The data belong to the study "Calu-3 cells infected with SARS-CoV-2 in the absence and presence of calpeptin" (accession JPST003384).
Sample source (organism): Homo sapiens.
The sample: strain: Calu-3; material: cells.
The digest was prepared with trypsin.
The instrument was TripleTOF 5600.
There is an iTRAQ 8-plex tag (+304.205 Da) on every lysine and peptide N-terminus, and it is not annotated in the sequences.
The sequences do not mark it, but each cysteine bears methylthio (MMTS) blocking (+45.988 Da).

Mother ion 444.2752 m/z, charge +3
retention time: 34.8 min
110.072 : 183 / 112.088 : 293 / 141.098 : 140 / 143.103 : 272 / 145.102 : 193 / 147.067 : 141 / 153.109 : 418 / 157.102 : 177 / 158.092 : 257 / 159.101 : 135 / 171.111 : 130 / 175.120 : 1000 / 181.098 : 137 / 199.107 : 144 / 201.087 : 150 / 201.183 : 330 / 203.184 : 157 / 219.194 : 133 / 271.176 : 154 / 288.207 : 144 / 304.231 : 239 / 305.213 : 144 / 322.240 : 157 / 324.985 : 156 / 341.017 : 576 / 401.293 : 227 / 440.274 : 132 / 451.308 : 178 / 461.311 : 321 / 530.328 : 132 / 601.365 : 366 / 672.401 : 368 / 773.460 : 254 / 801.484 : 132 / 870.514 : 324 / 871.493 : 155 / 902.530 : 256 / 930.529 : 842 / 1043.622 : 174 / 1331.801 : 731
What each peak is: 112.088 (Imm-R-17); 158.092 (y1-17); 171.111 (internal-PT-28); 175.120 (y1); 181.098 (internal-PT-18); 199.107 (internal-PT); 201.087 (internal-AE); 271.176 (y2-17); 288.207 (y2); 305.213 (intact tag); 401.293 (y3); 461.311 (b1); 530.328 (y4); 601.365 (y5); 672.401 (y6); 773.460 (y7); 801.484 (b5); 870.514 (y8); 930.529 (b6); 1043.622 (b7)
Top candidate: RPTAAELLR
Estimated confidence: confident
Modifications: only the fixed ones | Chemical formula: C51[13C]7H103N18[15N]O16 | Theoretical neutral mass: 1329.8035 Da | Precursor error: +0.2 ppm | Backbone bonds with an ion: 8 of 8 | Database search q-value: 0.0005 | Protein: Serine/threonine-protein kinase OSR1 (OXSR1, O95747) | Protein's organism: Homo sapiens | Precursor neutral mass: 1329.804 Da | Residues whose order the peaks leave open: none